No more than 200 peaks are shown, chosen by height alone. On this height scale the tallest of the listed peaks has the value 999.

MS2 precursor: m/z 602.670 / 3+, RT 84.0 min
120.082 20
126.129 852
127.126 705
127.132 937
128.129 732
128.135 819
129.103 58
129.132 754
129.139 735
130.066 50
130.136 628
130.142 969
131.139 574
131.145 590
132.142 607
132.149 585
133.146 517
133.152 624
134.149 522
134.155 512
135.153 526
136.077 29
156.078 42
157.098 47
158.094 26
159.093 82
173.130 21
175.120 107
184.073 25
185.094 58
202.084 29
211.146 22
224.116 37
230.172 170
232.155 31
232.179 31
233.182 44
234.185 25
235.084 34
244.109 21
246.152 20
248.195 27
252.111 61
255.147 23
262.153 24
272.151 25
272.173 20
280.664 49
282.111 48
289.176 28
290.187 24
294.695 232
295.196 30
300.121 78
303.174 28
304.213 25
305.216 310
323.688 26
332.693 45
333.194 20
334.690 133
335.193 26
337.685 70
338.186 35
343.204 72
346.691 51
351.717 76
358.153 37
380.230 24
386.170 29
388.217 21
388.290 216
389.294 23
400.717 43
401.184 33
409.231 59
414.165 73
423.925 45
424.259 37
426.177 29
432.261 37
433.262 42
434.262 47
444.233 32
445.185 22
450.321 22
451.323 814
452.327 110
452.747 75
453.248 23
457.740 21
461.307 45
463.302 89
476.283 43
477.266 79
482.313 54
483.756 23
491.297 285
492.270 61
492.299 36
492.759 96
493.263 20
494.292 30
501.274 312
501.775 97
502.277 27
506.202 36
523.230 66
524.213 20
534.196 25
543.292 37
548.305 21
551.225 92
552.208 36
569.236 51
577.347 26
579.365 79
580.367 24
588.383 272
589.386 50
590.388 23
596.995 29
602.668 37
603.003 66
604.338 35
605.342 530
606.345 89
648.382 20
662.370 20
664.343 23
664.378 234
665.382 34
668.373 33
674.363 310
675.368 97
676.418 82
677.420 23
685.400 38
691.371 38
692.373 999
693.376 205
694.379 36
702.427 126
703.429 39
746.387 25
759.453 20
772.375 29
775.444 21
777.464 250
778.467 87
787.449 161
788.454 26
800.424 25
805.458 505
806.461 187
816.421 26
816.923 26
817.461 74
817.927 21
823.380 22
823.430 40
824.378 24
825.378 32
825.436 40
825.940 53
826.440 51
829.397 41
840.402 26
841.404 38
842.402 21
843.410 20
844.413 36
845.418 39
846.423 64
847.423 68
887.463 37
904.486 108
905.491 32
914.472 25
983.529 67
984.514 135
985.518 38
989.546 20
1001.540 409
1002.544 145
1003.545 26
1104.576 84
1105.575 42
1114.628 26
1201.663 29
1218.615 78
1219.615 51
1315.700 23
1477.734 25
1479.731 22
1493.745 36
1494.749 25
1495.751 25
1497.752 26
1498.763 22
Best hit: (tmtpro)-WNSLPSDNHK(tmtpro)
Estimated confidence: 99%
Other contenders: none
Modified residues: a TMTpro tag on the N-terminus and a TMTpro tag on K10
Formula: C68[13C]14H126N18[15N]4O23
Calculated monoisotopic mass: 1804.9717 Da
Matched intensity: 84%
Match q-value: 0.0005
Protein match: Mitochondrial import receptor subunit TOM34 (Tomm34, Q9CYG7)
Taxon: Mus musculus
Neutral mass: 1804.988 Da
Stretches of unproven order: none
Fragment annotation: y1 +K(tmtpro) 451.323 | y2 +H 588.383 | y2++ 294.695 | y3 +N 702.427 | y3++ 351.717 | y4 +D 817.461 | y4++ 409.231 | y5 +S 904.486 | y5++ 452.747 | y6 +P 1001.540 | y6++ 501.274 | y7 +L 1114.628 | y8 +S 1201.663 | y9 +N 1315.700 | b1 +(tmtpro)-W 491.297 | b2 +N 605.342 | b3 +S 692.373 | b4 +L 805.458 | b6 +PS 989.546 | b7 +D 1104.576 | b8 +N 1218.615 | y3-NH3 685.400 | y3-NH3++ 343.204 | y4-NH3 800.424 | y4-NH3++ 400.717 | y5-NH3 887.463 | y5-NH3++ 444.233 | y6-H2O 983.529 | y6-NH3 984.514 | y6-H2O++ 492.270 | y6-NH3++ 492.759 | b3-H2O 674.363 | b4-H2O 787.449 | a1 463.302 | a2 577.347 | a3 664.378 | a4 777.464 | precursor-NH3+++ 596.995 | precursor+++ 602.668 | int(PS-CO) 157.098 | int(NS-H2O) 184.073 | int(PS) 185.094 | int(NS) 202.084 | int(LP) 211.146 | int(NH-CO) 224.116 | int(NH) 252.111 | int(PSD-H2O) 282.111 | int(PSD) 300.121 | int(PSDN) 414.165 | int(PSDNH) 551.225 | W immonium 159.093 | tag ion 305.216 | tag reporter 126.129 | tag reporter 127.126 | tag reporter 127.132 | tag reporter 128.129 | tag reporter 128.135 | tag reporter 129.132 | tag reporter 129.139 | tag reporter 130.136 | tag reporter 130.142 | tag reporter 131.139 | tag reporter 131.145 | tag reporter 132.142 | tag reporter 132.149 | tag reporter 133.146 | tag reporter 133.152 | tag reporter 134.149 | tag reporter 134.155 | tag reporter 135.153 | y2++ M+1 295.196 | y1 M+1 452.327 | y5++ M+1 453.248 | b1 M+1 492.299 | y6-NH3++ M+1 493.263 | y6++ M+1 501.775 | y6++ M+2 502.277 | y2 M+1 589.386 | y2 M+2 590.388 | precursor+++ M+1 603.003 | b2 M+1 606.345 | a3 M+1 665.382 | b3-H2O M+1 675.368 | b3 M+1 693.376 | b3 M+2 694.379 | y3 M+1 703.429 | a4 M+1 778.467 | b4-H2O M+1 788.454 | b4 M+1 806.461 | y5 M+1 905.491 | y6-NH3 M+1 985.518 | y6 M+1 1002.544 | y6 M+2 1003.545 | b7 M+1 1105.575 | b8 M+1 1219.615

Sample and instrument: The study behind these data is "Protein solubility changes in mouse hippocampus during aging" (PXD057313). The biological source of the sample is Mus musculus. The sample: run type: fraction series; material: hippocampus; fraction: 9. Proteins were cut into peptides with trypsin. Note that the data were acquired on Orbitrap Exploris 480 with HCD fragmentation.